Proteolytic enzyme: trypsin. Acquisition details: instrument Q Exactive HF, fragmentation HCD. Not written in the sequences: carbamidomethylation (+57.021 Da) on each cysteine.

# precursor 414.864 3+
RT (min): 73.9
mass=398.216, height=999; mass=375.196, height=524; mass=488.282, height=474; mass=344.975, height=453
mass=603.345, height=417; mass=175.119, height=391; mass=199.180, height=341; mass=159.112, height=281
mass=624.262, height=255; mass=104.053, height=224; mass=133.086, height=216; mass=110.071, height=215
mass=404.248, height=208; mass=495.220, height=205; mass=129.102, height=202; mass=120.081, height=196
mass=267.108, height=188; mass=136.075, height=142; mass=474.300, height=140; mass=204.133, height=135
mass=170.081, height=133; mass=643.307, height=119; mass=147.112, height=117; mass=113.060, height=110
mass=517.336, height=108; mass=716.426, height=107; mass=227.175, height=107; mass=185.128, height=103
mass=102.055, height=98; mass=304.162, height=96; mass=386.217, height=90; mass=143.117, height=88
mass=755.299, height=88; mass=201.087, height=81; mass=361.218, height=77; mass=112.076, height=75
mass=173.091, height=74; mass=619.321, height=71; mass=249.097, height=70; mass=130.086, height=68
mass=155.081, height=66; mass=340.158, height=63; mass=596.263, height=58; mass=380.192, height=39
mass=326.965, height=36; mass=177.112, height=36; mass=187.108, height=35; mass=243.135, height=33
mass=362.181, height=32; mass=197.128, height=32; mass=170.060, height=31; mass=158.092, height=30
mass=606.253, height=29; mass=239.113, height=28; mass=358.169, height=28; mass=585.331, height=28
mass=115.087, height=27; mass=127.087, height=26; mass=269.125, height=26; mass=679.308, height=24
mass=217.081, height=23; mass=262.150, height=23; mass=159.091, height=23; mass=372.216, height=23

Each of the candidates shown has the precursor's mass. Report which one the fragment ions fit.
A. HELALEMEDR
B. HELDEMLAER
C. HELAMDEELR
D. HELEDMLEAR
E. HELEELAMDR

The answer is B. Matched b and y ion counts: 3 for A, 10 for B, 3 for C, 8 for D and 3 for E.

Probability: 99%
Peaks accounted for:
mz,ion
175.119,y1
304.162,y2
375.196,y3
488.282,y4
619.321,y5
267.108,b2
380.192,b3
495.220,b4
624.262,b5
755.299,b6
158.092,y1-NH3
358.169,y3-NH3
249.097,b2-H2O
362.181,b3-H2O
606.253,b5-H2O
239.113,a2
596.263,a5
102.055,E immonium
104.053,M immonium
110.071,H immonium